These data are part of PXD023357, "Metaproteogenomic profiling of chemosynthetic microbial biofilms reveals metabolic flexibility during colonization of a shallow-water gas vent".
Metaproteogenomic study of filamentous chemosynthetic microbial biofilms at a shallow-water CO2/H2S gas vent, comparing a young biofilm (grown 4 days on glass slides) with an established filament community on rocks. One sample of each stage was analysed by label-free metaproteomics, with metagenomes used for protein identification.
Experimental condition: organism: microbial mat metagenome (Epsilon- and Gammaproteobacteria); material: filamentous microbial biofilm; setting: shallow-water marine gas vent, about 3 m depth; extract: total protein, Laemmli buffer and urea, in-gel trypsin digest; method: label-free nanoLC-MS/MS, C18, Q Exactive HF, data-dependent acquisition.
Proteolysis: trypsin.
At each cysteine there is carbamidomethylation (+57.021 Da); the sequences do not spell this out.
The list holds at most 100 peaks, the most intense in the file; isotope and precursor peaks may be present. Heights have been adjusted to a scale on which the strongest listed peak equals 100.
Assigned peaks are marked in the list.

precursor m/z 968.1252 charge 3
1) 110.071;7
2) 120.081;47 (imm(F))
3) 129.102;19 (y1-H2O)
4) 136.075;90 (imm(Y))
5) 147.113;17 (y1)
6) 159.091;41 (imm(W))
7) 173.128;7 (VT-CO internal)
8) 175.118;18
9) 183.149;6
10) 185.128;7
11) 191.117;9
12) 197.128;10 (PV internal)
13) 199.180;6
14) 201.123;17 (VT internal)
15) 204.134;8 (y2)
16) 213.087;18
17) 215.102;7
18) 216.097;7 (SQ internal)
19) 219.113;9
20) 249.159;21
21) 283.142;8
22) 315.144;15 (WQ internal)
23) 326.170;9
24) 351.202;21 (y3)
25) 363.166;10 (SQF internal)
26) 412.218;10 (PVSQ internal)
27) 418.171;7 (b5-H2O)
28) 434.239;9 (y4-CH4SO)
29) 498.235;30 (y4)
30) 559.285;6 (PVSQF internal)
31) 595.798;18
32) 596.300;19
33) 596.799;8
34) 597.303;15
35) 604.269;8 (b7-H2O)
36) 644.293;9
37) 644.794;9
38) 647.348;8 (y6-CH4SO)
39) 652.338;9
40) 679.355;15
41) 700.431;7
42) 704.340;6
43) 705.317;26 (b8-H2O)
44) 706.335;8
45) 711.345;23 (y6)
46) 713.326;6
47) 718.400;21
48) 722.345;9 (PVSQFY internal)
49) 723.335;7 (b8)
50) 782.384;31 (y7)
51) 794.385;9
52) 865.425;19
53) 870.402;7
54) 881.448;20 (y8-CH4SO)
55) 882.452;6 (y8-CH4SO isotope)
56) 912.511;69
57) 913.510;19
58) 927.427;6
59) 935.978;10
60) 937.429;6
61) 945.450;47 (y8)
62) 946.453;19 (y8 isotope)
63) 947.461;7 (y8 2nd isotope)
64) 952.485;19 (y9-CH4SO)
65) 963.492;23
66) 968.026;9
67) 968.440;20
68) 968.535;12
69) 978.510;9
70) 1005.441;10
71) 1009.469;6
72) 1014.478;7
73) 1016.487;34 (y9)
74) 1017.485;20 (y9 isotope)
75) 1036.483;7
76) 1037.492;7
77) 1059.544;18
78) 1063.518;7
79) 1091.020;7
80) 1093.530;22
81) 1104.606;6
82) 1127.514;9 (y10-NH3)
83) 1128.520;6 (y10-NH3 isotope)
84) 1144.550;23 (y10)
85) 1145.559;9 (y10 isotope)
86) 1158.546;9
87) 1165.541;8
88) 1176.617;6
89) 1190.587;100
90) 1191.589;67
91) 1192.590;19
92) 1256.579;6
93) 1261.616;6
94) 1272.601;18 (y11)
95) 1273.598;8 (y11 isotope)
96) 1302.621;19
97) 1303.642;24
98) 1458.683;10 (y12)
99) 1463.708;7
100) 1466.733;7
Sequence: GGYGTSVTPVSQFYWQQAYANVM(+15.99)FGK
ID confidence: near certain
Mods: oxidation on M23
Elemental formula: C134H188N32O39S
Calculated monoisotopic mass: 2901.3432 Da
Neutral mass: 2901.354 Da